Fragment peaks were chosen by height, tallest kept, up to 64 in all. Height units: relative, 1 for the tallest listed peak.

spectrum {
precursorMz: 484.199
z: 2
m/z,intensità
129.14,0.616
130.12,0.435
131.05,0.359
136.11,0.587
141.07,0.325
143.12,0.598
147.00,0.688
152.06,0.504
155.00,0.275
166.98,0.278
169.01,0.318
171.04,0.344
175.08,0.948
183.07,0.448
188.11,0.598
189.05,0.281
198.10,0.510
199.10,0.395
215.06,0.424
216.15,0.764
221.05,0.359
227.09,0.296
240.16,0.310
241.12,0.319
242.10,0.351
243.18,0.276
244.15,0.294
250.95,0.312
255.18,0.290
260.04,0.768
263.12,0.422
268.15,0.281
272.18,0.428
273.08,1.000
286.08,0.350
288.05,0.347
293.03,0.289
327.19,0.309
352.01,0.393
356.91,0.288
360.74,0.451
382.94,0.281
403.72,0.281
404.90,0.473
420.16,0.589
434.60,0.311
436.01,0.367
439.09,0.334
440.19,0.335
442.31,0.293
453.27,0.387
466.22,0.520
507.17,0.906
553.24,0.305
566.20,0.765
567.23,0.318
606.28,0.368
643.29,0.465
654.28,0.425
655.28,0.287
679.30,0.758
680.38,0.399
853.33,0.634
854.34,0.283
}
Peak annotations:
ion	m/z
y1-H2O	129.14
y1	147.00
a2	188.11
b2-H2O	198.10
b2	216.15
y5-H3PO4	507.17
y6-H3PO4	654.28
y7	853.33
y7 isotope	854.34
Possible sequences:
* NTFS(ph)FGSK (55%)
* NTFSFGS(ph)K (40%)

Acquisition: Sample origin: Mus musculus. Conditions of this sample: material: endothelial cells; extract: phosphopeptide enrichment, TiO2. For these measurements the instrument was Orbitrap Fusion Lumos. Expect fragment mass errors of up to 0.5 m/z.